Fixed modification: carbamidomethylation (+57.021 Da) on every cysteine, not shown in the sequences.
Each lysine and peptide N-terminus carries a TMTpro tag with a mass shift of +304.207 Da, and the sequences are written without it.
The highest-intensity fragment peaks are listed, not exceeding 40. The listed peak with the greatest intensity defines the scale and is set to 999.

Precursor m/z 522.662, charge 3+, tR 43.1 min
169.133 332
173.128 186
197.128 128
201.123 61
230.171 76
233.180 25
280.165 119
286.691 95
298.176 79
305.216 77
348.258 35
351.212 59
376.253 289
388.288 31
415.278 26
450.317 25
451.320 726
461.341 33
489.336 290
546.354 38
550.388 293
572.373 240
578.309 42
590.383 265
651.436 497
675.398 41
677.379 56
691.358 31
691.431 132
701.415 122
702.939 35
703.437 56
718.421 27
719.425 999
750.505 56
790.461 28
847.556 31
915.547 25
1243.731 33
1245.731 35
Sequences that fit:
1. AITEPVTVK: 0.99
Mods: only the fixed ones
Molecular formula: C59[13C]14H126N12[15N]4O20
Calculated monoisotopic mass: 1564.9685 Da
Bond coverage: 8 of 8
Observed mass: 1564.964 Da
Fragment ions: 451.320 -> y1, 550.388 -> y2, 651.436 -> y3, 750.505 -> y4, 847.556 -> y5, 376.253 -> b1, 489.336 -> b2, 590.383 -> b3, 719.425 -> b4, 915.547 -> b6, 415.278 -> y5-H2O^2, 572.373 -> b3-H2O, 701.415 -> b4-H2O, 348.258 -> a1, 461.341 -> a2, 691.431 -> a4, 169.133 -> int PV-CO, 173.128 -> int VT-CO, 197.128 -> int PV, 201.123 -> int VT, 280.165 -> int PVT-H2O, 298.176 -> int PVT, 305.216 -> intact tag

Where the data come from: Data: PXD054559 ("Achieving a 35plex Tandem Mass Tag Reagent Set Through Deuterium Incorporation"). The sample was prepared from Homo sapiens. The sample: material: cells. Cleaved with trypsin. For these spectra the fragmentation method was HCD.